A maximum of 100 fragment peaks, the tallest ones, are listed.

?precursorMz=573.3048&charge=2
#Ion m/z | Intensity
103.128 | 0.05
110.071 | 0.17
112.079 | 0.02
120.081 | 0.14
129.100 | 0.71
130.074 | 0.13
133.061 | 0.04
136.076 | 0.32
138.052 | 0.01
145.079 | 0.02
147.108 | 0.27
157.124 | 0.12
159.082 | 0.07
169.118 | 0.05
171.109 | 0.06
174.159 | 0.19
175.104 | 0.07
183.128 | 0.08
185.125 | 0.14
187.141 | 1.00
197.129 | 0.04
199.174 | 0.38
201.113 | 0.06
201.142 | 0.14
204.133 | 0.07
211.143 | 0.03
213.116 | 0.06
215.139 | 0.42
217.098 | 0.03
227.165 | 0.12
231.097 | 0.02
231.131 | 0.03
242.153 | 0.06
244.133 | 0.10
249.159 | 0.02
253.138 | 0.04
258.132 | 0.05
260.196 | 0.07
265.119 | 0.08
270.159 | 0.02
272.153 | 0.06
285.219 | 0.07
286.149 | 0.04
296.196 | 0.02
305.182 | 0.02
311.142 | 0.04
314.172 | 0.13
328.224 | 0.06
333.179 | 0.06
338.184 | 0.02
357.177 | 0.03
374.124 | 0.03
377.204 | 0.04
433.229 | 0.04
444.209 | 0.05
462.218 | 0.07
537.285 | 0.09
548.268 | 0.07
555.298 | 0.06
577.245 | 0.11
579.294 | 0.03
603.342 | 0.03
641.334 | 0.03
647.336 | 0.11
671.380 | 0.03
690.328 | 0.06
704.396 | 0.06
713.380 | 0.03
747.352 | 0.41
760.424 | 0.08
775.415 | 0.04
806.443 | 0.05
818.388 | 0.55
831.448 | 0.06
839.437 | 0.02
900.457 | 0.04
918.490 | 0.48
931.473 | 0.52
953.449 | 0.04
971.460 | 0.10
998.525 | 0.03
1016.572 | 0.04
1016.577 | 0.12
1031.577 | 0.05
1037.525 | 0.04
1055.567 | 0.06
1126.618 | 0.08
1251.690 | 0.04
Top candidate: TIIAGLDEEGK, probability 99%
Chemical formula: C49H84N12O19; Monoisotopic mass: 1144.5976 Da; Error: -2.2 ppm; Intensity explained: 35%; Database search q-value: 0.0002; Precursor neutral mass: 1144.595 Da; Termini: one end was not made by the enzyme
Assigned peaks: a2 (187.141), b2-18 (197.129), y2 (204.133), b2 (215.139), b3 (328.224), y3 (333.179), int(AGLD) (357.177), y4-18 (444.209), y4 (462.218), y5 (577.245), y6 (690.328), y7 (747.352), y8 (818.388), y9 (931.473)

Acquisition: Proteolysis: trypsin.